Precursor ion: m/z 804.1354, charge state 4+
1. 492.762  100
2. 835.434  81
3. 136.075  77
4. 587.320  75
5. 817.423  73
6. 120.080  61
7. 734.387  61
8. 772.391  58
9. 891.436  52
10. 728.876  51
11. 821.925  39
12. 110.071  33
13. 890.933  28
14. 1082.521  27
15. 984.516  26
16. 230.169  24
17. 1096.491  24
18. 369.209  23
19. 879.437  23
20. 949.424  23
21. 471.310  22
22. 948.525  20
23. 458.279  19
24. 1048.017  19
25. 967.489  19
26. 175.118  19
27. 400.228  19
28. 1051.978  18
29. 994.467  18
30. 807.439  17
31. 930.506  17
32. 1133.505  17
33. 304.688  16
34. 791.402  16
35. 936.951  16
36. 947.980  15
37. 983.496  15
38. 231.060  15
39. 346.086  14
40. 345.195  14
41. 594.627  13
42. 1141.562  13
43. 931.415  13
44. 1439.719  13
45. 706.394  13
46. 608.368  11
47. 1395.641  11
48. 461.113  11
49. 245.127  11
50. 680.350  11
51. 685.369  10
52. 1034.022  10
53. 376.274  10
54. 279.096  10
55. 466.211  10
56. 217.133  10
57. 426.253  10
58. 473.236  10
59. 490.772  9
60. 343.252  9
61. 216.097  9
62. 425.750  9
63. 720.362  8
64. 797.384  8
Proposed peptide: [+229.1629]-DLEFTIYDDDDVSPFLDGLEERPQR (confidence 99%)
Modifications: a TMT 6/10/11-plex tag on the N-terminus
Elemental formula: C139[13C]4H214N33[15N]O50
Precursor error: -7.1 ppm
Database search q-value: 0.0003
Residues whose order the peaks leave open: F15-D17, G18-E20, E21-R22, P23-Q24
Peaks accounted for: 120.080 imm. F; 136.075 imm. Y; 175.118 y1; 217.133 internal-PF-CO; 230.169 whole tag; 231.060 internal-DD; 245.127 internal-PF; 279.096 internal-YD; 345.195 b1; 346.086 internal-DDD; 400.228 y3; 458.279 b2; 461.113 internal-DDDD; 473.236 internal-PFLD; 492.762 y8++; 587.320 b3; 680.350 y11++; 685.369 y5; 706.394 a4; 720.362 y12-NH3++; 728.876 y12++; 734.387 b4; 772.391 y13++; 797.384 y6-NH3; 807.439 a5; 817.423 b5-H2O; 821.925 y14++; 835.434 b5; 879.437 y15++; 930.506 b6-H2O; 936.951 y16++; 948.525 b6; 967.489 y8-NH3; 984.516 y8; 994.467 y17++; 1051.978 y18++; 1082.521 y9-NH3; 1133.505 y19++; 1439.719 y12-NH3

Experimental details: Enzyme: trypsin. Fragmentation by HCD.